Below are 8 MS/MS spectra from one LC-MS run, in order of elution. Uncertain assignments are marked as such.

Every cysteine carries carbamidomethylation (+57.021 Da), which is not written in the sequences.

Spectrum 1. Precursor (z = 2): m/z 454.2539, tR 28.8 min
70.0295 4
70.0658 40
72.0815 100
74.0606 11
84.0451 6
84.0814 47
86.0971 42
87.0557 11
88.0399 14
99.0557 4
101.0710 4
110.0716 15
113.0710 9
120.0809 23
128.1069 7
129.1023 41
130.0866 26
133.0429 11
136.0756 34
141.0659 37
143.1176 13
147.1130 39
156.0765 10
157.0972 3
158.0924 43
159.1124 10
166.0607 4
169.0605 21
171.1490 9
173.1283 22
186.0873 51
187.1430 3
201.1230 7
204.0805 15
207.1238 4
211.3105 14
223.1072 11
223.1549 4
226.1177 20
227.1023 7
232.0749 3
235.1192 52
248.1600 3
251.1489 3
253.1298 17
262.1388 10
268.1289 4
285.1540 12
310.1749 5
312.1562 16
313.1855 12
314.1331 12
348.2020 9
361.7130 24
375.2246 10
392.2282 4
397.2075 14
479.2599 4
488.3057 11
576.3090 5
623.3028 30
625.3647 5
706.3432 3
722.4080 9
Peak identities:
* 147.1130 = y(1) +K
* 262.1388 = y(2) +D
* 375.2246 = y(3) +L
* 488.3057 = y(4) +I
* 625.3647 = y(5) +H
* 313.1855 = y(5)^2
* 722.4080 = y(6) +P
* 361.7130 = y(6)^2
* 186.0873 = b(2) +AN
* 129.1023 = y(1)-18
* 130.0866 = y(1)-17
* 169.0605 = b(2)-17
* 158.0924 = a(2)
* 348.2020 = PHI internal
* 479.2599 = HILD internal
* 576.3090 = PHILD internal
* 70.0658 = imm(P)
* 84.0814 = imm(K-17)
* 86.0971 = imm(L/I)
* 87.0557 = imm(N)
* 88.0399 = imm(D)
* 110.0716 = imm(H)
Proposed sequence: ANPHILDK - probable, 90%
Molecular formula: C40H66N12O12 | Error: +1.0 ppm | Order not fixed by the main ion series: A1-N2

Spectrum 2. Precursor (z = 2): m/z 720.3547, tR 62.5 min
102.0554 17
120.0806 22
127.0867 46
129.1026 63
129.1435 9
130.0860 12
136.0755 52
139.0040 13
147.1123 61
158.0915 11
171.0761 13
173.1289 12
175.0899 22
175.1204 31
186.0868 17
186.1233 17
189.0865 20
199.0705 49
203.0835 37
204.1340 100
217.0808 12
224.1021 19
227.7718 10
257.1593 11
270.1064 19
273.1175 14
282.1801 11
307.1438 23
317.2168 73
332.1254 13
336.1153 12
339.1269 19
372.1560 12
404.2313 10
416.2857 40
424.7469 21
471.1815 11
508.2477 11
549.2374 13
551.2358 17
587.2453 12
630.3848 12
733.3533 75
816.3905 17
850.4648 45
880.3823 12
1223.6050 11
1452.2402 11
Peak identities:
* 147.1123 = y(1) +K
* 204.1340 = y(2) +G
* 317.2168 = y(3) +L
* 416.2857 = y(4) +V
* 630.3848 = y(6) +DV
* 850.4648 = y(8) +GY
* 217.0808 = b(2) +ES
* 129.1026 = y(1)-18
* 130.0860 = y(1)-17
* 186.1233 = y(2)-18
* 199.0705 = b(2)-18
* 270.1064 = b(3)-18
* 471.1815 = b(5)-18
* 102.0554 = a(1)
* 189.0865 = a(2)
* 158.0915 = AN-28 internal
* 186.0868 = AN internal
* 273.1175 = SAN internal
* 336.1153 = GYD internal
* 136.0755 = imm(Y)
Proposed sequence: ESANSTGYDVVLGK - secure, 99%
Molecular formula: C61H98N16O24 | Error: +0.6 ppm | Order not fixed by the main ion series: E1-S2, A3-T6, G7-Y8, D9-V10

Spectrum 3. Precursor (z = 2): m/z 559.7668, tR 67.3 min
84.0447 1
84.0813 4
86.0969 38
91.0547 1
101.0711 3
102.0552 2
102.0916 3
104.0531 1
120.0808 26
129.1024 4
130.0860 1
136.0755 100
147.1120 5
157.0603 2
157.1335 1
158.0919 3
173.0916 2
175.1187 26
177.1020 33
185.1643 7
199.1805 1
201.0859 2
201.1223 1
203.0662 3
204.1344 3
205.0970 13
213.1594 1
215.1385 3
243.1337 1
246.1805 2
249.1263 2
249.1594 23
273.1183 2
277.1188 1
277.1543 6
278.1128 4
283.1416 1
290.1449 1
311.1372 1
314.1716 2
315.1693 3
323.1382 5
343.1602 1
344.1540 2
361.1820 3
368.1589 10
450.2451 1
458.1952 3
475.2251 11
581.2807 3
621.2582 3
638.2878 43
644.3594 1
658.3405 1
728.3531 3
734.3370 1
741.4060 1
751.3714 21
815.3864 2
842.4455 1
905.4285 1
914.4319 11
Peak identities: no ion series assigned
Proposed sequence: no confident match

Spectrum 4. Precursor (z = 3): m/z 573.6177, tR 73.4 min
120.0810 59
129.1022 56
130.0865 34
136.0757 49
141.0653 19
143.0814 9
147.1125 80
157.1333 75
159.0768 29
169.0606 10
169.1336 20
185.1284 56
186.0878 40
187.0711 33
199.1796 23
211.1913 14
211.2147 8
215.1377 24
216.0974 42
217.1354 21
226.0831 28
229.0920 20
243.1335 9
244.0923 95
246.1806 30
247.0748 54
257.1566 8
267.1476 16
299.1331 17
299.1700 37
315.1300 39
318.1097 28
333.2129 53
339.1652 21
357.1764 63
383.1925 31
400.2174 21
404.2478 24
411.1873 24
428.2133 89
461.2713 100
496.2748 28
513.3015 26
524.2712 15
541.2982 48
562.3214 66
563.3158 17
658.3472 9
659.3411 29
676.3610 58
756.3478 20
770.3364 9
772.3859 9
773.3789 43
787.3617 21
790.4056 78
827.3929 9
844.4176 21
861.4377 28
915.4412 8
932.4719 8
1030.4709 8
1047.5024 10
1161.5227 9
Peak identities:
* 147.1125 = y(1) +K
* 246.1806 = y(2) +V
* 333.2129 = y(3) +S
* 404.2478 = y(4) +A
* 461.2713 = y(5) +G
* 562.3214 = y(6) +T
* 676.3610 = y(7) +N
* 790.4056 = y(8) +N
* 861.4377 = y(9) +A
* 932.4719 = y(10) +A
* 1047.5024 = y(11) +D
* 185.1284 = b(2) +LA
* 299.1700 = b(3) +N
* 428.2133 = b(4) +E
* 541.2982 = b(5) +I
* 787.3617 = b(7) +MD
* 129.1022 = y(1)-18
* 130.0865 = y(1)-17
* 658.3472 = y(7)-18
* 659.3411 = y(7)-17
* 772.3859 = y(8)-18
* 773.3789 = y(8)-17
* 844.4176 = y(9)-17
* 915.4412 = y(10)-17
* 1030.4709 = y(11)-17
* 1161.5227 = y(12)-17
* 411.1873 = b(4)-17
* 524.2712 = b(5)-17
* 770.3364 = b(7)-17
* 157.1333 = a(2)
* 400.2174 = a(4)
* 513.3015 = a(5)
* 141.0653 = TG-18 internal
* 143.0814 = AA internal
* 159.0768 = TG internal
* 186.0878 = AN internal
* 187.0711 = DA internal
* 215.1377 = EI-28 internal
* 216.0974 = NT internal
* 226.0831 = NE-18 internal
* 229.0920 = NN internal
* 243.1335 = EI internal
* 244.0923 = NE internal
* 247.0748 = MD internal
* 315.1300 = ANE internal
* 318.1097 = MDA internal
* 339.1652 = NEI-18 internal
* 357.1764 = NEI internal
Proposed sequence: LANEIMDAANNTGASVK - secure, 99%
Molecular formula: C70H119N21O27S | Error: +0.4 ppm | Order not fixed by the main ion series: L1-A2

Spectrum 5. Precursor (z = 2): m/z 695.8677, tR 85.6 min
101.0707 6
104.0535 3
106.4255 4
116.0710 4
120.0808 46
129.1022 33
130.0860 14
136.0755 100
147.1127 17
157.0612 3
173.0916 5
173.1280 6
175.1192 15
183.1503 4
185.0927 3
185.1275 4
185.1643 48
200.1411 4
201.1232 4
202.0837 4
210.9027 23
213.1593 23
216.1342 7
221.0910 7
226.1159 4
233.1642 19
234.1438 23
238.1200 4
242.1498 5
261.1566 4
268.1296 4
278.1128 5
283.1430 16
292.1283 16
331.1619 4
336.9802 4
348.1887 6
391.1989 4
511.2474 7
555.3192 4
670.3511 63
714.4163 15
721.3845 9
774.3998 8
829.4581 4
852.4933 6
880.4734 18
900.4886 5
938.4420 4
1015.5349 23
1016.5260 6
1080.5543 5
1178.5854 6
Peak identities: no ion series assigned
Proposed sequence: none found

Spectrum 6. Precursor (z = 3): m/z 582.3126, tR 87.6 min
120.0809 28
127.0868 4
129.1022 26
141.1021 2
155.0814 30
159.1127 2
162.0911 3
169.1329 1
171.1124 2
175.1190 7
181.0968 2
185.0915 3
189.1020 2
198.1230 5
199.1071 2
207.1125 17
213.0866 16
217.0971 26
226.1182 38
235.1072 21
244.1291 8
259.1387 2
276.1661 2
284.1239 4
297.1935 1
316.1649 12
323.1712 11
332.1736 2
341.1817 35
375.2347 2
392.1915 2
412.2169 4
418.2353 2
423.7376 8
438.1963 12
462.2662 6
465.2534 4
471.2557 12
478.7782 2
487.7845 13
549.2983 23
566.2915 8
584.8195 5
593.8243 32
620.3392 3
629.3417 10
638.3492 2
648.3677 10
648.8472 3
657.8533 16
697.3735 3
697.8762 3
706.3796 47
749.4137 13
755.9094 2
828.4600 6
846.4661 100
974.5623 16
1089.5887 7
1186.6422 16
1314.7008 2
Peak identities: no ion series assigned
Proposed sequence: unknown

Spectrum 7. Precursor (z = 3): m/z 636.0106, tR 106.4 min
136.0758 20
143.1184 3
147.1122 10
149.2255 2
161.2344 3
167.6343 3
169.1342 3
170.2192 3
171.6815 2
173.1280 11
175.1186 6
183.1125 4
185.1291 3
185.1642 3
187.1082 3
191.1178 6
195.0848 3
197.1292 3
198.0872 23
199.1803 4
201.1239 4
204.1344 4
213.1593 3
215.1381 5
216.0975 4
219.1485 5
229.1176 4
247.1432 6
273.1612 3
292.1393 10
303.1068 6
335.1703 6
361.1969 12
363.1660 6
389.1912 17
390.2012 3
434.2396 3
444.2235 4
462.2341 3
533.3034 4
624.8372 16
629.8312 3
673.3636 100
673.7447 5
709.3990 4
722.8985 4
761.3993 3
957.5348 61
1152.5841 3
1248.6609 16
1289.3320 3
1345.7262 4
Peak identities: no ion series assigned
Proposed sequence: no peptide assigned

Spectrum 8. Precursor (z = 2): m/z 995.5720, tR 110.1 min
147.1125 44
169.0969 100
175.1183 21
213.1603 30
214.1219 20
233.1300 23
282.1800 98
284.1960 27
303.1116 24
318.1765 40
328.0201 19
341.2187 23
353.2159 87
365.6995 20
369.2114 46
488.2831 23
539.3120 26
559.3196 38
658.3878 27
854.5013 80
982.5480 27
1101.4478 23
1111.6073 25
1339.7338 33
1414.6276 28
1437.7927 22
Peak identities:
* 147.1125 = y(1) +K
* 318.1765 = y(3) +NG
* 488.2831 = y(5) +AV
* 559.3196 = y(6) +A
* 658.3878 = y(7) +V
* 854.5013 = y(9) +PV
* 1111.6073 = y(12) +EGA
* 1437.7927 = y(16)
* 369.2114 = b(4)
* 341.2187 = a(4)
* 282.1800 = PAI internal
* 284.1960 = IAV internal
* 353.2159 = PAIA internal
Proposed sequence: LSPAIAVGAVEGAPVVAAVNGK - probable, 90%
Molecular formula: C89H152N24O27 | Error: +1.8 ppm | Order not fixed by the main ion series: L1-A4, I5-A6, V7-V10, E11-A13, P14-V15, A18-V19, N20-G21

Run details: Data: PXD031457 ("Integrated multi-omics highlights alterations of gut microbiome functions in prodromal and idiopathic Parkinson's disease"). Recorded for this sample: organism: human gut metagenome; material: feces; clinical group: idiopathic REM sleep behaviour disorder. Protease used: trypsin. Analysis was carried out on Q Exactive HF.